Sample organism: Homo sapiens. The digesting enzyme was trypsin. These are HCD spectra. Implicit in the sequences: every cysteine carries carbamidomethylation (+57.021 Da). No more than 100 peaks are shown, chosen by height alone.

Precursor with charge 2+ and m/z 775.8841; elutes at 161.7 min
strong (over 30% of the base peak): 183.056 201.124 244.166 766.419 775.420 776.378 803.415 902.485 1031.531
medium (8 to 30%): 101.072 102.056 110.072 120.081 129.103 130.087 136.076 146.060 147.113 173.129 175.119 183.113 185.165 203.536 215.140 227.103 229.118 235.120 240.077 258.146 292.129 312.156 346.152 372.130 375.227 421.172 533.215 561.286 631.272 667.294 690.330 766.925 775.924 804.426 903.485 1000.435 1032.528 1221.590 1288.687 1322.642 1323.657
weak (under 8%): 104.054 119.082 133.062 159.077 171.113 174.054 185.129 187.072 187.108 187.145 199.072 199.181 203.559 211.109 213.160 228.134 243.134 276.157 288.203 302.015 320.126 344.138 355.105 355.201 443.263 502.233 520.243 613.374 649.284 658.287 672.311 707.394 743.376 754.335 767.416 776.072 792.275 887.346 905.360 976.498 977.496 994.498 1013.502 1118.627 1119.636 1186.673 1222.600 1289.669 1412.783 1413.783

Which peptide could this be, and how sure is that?
EVTW(kyn)EVLEGEVEK
Estimated confidence: probable

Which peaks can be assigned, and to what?
102.056 a1
129.103 y1-H2O
130.087 y1-NH3
147.113 y1
201.124 a2
211.109 b2-H2O
229.118 b2
258.146 y2-H2O
276.157 y2
312.156 b3-H2O
375.227 y3
421.172 internal TW(kyn)E
502.233 b4-H2O
520.243 b4
561.286 y5
631.272 b5-H2O
649.284 b5
672.311 y6-H2O
690.330 y6
803.415 y7
902.485 y8
903.485 y8 M+1
1013.502 y9-H2O
1031.531 y9
1032.528 y9 M+1
1221.590 y10
1222.600 y10 M+1
1322.642 y11

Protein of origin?
Lupus La protein (SSB, P05455), residues 300 to 312.

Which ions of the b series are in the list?
b2, b4 and b5.